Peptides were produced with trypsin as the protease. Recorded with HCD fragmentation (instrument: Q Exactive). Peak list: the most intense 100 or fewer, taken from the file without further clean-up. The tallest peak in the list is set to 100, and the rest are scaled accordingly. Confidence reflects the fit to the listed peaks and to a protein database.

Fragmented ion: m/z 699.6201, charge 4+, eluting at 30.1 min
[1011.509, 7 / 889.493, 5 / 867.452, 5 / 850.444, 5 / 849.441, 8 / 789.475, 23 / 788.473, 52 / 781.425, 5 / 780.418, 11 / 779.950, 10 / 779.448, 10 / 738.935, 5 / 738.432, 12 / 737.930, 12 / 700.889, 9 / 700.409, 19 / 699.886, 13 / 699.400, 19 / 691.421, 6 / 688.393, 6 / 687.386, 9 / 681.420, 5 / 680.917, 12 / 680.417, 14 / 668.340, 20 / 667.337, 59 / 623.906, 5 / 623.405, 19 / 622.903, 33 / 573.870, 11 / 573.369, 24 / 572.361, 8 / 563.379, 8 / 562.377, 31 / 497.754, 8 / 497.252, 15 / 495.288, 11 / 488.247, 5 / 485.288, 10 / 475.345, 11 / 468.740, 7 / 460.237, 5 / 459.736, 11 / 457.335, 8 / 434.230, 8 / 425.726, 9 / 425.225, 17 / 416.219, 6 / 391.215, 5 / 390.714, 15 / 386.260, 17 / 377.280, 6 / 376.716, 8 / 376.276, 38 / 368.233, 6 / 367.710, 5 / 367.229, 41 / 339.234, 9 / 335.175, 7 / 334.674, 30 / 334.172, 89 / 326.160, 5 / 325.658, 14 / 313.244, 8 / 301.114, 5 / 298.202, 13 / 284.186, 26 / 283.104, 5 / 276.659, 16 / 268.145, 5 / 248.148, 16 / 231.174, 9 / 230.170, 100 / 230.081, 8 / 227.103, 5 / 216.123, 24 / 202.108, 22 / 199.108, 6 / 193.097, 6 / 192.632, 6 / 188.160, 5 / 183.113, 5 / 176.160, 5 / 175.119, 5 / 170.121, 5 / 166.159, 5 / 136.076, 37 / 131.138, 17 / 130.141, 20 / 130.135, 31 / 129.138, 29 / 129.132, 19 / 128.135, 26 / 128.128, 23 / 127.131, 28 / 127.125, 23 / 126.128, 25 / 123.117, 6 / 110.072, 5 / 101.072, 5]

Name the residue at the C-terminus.
Lysine, K.

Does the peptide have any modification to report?
Yes. Modification list: a TMT 6/10/11-plex tag on the N-terminus, oxidation on M10, a TMT 6/10/11-plex tag on K14 and a TMT 6/10/11-plex tag on K19.

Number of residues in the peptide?
Residues: 19.

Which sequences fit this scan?
[TMT6plex]-HQGDLSSGYM[Oxidation]DDVK[TMT6plex]PESVK[TMT6plex] (prob. 0.99)

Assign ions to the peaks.
376.276: y1, 475.345: y2, 562.377: y3, 691.421: y4, 788.473: y5, 573.369: y6++, 622.903: y7++, 680.417: y8++, 737.930: y9++, 367.229: b1, 495.288: b2, 248.148: b2++, 276.659: b3++, 667.337: b4, 334.172: b4++, 780.418: b5, 390.714: b5++, 867.452: b6, 434.230: b6++, 1011.509: b8, 457.335: y2-H2O, 268.145: b3-NH3++, 325.658: b4-NH3++, 849.441: b6-H2O, 425.225: b6-H2O++, 468.740: b7-H2O++, 497.252: b8-H2O++, 339.234: a1, 199.108: int. PE-CO, 227.103: int. PE, 301.114: int. QGD, 572.361: int. DVK[TMT6plex], 687.386: int. DDVK[TMT6plex], 101.072: immonium Q, 110.072: immonium H, 136.076: immonium Y, 230.170: tag ion, 126.128: reporter, 127.125: reporter, 127.131: reporter, 128.128: reporter, 128.135: reporter, 129.132: reporter, 129.138: reporter, 130.135: reporter, 130.141: reporter, 131.138: reporter, 231.174: tag ion iso1, 326.160: b4-NH3++ iso1, 334.674: b4++ iso1, 335.175: b4++ iso2, 368.233: b1 iso1, 377.280: y1 iso1, 391.215: b5++ iso1, 425.726: b6-H2O++ iso1, 497.754: b8-H2O++ iso1, 563.379: y3 iso1, 573.870: y6++ iso1, 623.405: y7++ iso1, 623.906: y7++ iso2, 668.340: b4 iso1, 680.917: y8++ iso1, 681.420: y8++ iso2, 688.393: int. DDVK[TMT6plex] iso1, 738.432: y9++ iso1, 738.935: y9++ iso2, 781.425: b5 iso1, 789.475: y5 iso1, 850.444: b6-H2O iso1

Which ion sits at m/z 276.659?
The peak at m/z 276.659 belongs to b3++, i.e. the first 3 residues (HQG), charge 2+.

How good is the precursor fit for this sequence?
From the calculated m/z, 699.6177, an error of +3.5 ppm follows.